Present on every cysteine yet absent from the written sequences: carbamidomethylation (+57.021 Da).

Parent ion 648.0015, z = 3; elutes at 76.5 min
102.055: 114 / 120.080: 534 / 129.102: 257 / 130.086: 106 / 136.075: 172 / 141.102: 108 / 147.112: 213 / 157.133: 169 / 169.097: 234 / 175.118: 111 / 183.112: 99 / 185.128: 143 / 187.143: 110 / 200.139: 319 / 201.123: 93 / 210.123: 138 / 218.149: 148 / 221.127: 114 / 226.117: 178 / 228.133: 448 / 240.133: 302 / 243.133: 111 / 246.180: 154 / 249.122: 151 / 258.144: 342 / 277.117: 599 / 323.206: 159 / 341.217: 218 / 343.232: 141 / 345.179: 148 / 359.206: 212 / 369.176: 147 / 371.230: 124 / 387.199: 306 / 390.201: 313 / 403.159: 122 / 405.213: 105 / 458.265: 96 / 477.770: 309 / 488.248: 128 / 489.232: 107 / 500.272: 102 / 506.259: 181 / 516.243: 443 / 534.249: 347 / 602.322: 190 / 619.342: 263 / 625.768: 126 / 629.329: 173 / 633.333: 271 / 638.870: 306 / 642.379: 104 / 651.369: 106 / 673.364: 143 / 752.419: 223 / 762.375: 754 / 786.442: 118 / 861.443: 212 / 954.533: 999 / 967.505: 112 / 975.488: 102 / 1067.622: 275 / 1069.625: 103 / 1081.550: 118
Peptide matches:
1. RLTFDEVNSQTYLEVK (confident)
PTMs: none
Chemical formula: C86H136N22O29
Theoretical neutral mass: 1940.9844 Da
Intensity explained: 27%
Cleavages seen: 8 of 15
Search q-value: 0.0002
Taxon: Marchantia polymorpha
Measured neutral mass: 1940.983 Da
Residues the ladder does not order: R1-D5, S9-Q10, Y12-E14
Peak assignments: 147.112 y1 | 246.180 y2 | 651.369 y5 | 752.419 y6 | 967.505 y8 | 1081.550 y9 | 633.333 b5 | 762.375 b6 | 861.443 b7 | 975.488 b8 | 488.248 b8++ | 129.102 y1-H2O | 130.086 y1-NH3 | 506.259 int QTYL | 102.055 imm E | 120.080 imm F | 136.075 imm Y

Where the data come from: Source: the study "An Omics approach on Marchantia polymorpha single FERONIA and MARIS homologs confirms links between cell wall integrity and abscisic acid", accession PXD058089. Sample source (organism): Marchantia polymorpha. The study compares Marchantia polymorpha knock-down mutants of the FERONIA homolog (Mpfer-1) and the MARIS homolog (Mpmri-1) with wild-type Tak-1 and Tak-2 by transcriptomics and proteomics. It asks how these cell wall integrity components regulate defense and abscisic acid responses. Recorded for this sample: run type: fraction series; material: thallus with rhizoids; pooled conditions: Tak-1, Tak-2, Mpfer-1, Mpmri-1; extract: strong cation exchange fractionation; fraction: SCX fraction 7. Proteolysis: trypsin. Spectra were acquired by HCD fragmentation; the instrument was Q Exactive Plus.